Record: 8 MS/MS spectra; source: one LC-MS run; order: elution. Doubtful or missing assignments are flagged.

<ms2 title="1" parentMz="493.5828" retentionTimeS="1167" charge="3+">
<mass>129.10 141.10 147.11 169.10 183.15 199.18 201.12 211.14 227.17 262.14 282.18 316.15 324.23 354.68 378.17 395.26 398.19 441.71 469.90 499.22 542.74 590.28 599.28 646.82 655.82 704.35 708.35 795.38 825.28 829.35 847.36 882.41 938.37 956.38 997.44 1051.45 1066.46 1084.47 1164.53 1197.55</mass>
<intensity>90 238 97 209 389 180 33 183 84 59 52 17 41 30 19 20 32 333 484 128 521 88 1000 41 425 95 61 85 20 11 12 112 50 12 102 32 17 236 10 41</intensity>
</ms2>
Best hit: LPAGGQATPMSYTGK, 60%
Measured neutral mass: 1477.727 Da
Peak labels: 129.10 -> y1-H2O, 147.11 -> y1, 183.15 -> a2, 211.14 -> b2, 282.18 -> b3, 590.28 -> y12-H2O 2+, 599.28 -> y12 2+, 1197.55 -> y12

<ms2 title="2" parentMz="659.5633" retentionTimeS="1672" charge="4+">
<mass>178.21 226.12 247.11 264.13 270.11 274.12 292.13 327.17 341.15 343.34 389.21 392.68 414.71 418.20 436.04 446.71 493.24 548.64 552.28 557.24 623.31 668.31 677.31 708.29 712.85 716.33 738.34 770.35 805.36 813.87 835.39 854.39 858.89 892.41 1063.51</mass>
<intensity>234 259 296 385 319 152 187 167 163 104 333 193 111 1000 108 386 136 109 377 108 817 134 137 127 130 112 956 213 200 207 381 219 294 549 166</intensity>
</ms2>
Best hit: QYPQTTTVVEGHTDSVGPDAYNQK, 90%
Share of listed intensity explained: 76% | Measured neutral mass: 2634.224 Da | Residues the ladder does not order: Q1-Y2, P3-V8, V9-G11, H12-V16, N22-K24
Peak labels: 226.12 -> int(PQ), 264.13 -> a2, 270.11 -> int(GPD), 274.12 -> b2-H2O, 292.13 -> b2, 327.17 -> int(PQT), 341.15 -> int(GPDA), 389.21 -> y3, 418.20 -> y7 2+, 446.71 -> y8 2+, 552.28 -> y4, 623.31 -> y5, 712.85 -> b13-H2O 2+, 716.33 -> y13 2+, 738.34 -> y6, 770.35 -> b14-H2O 2+, 813.87 -> b15-H2O 2+, 835.39 -> y7, 858.89 -> y16 2+, 892.41 -> y8

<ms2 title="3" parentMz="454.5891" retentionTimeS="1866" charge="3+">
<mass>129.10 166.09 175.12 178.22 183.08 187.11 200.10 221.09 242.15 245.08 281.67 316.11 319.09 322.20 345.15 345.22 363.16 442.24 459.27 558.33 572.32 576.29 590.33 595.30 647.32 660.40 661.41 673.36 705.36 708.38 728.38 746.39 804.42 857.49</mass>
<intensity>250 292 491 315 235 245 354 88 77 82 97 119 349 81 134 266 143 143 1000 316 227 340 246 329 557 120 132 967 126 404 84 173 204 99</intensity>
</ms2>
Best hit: VKGGFTVDVNGIR, 99%
Share of listed intensity explained: 44% | Measured neutral mass: 1360.745 Da | Residues the ladder does not order: V1-T6, G11-I12
Peak labels: 175.12 -> y1, 345.22 -> y3, 363.16 -> int(GGFT), 442.24 -> y4-NH3, 459.27 -> y4, 558.33 -> y5, 572.32 -> b6-H2O, 590.33 -> b6, 673.36 -> y6, 804.42 -> b8

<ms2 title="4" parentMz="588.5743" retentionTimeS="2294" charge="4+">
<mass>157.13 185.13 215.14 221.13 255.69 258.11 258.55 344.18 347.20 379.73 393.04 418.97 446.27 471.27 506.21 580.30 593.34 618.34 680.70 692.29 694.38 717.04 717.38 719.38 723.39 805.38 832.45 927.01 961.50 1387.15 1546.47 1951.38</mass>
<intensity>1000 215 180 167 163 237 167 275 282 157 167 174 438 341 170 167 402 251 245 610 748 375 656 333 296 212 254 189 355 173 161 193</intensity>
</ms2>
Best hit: AIQADGFKTLKEGQAVTFVATR, 90%
Share of listed intensity explained: 34% | Measured neutral mass: 2350.268 Da | Residues the ladder does not order: A1-I2, Q3-D5, G6-V16, A20-R22
Peak labels: 157.13 -> a2, 185.13 -> b2, 347.20 -> y3, 446.27 -> y4, 593.34 -> y5, 694.38 -> y6, 927.01 -> y17 2+

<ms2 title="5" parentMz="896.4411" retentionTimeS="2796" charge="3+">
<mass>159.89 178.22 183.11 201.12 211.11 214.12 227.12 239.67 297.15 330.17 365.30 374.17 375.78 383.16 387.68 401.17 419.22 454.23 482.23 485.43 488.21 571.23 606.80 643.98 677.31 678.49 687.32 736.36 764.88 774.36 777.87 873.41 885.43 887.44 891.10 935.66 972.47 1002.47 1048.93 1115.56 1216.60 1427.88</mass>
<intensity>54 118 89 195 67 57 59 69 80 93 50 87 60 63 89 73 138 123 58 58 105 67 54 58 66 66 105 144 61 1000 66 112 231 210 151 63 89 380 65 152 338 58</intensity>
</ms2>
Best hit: EVDGVKQEPFENVTIDIPEESQGK, 90%
Share of listed intensity explained: 69% | Measured neutral mass: 2686.301 Da | Residues the ladder does not order: E1-G4, V5-E8, P9-V13, S21-K24
Peak labels: 201.12 -> a2, 211.11 -> b2-H2O, 214.12 -> int(NV), 330.17 -> int(TID), 374.17 -> int(EPF), 383.16 -> b4-H2O, 387.68 -> y7 2+, 401.17 -> b4, 419.22 -> y4, 482.23 -> b5-H2O, 488.21 -> int(PFEN), 571.23 -> int(PEESQ), 677.31 -> y6, 736.36 -> b13 2+, 774.36 -> y7, 777.87 -> b14-H2O 2+, 885.43 -> b8, 887.44 -> y8, 1002.47 -> y9, 1115.56 -> y10, 1216.60 -> y11

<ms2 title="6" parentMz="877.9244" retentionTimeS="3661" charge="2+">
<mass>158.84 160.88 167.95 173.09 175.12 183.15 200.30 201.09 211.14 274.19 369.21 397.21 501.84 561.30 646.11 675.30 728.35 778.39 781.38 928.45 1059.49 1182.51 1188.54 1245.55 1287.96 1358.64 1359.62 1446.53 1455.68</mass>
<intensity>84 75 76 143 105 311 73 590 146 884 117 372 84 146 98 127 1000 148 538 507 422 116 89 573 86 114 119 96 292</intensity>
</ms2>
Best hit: AEVPLGEMFGYATDVR, 99%
Share of listed intensity explained: 84% | Measured neutral mass: 1753.834 Da | Residues the ladder does not order: A1-E2, G10-Y11, A12-D14
Peak labels: 173.09 -> a2, 175.12 -> y1, 183.15 -> int(PL-CO), 201.09 -> b2, 211.14 -> int(PL), 274.19 -> y2, 369.21 -> a4, 397.21 -> b4, 561.30 -> y5, 728.35 -> y13 2+, 781.38 -> y7, 928.45 -> y8, 1059.49 -> y9, 1188.54 -> y10, 1245.55 -> y11, 1358.64 -> y12, 1455.68 -> y13

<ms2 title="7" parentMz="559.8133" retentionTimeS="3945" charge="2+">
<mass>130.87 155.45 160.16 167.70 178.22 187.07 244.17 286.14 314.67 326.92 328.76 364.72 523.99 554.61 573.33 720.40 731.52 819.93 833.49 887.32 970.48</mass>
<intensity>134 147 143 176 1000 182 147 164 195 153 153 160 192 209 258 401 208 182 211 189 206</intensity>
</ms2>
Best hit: EGVLFDLLGR, 90%
Share of listed intensity explained: 25% | Measured neutral mass: 1117.612 Da | Residues the ladder does not order: E1-G2, D6-R10
Peak labels: 187.07 -> b2, 286.14 -> b3, 573.33 -> y5, 720.40 -> y6, 833.49 -> y7

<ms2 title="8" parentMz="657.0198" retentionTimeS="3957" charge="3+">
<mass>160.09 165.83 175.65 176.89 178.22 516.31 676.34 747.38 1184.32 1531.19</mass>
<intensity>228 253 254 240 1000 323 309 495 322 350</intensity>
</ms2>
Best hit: TAPAELSPTLQLAC(+57.02)DLIR, 60%
Measured neutral mass: 1968.038 Da
Peak labels: 516.31 -> y4, 676.34 -> y5, 747.38 -> y6

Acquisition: Digestion enzyme: trypsin. Instrument: Orbitrap Fusion Lumos, HCD.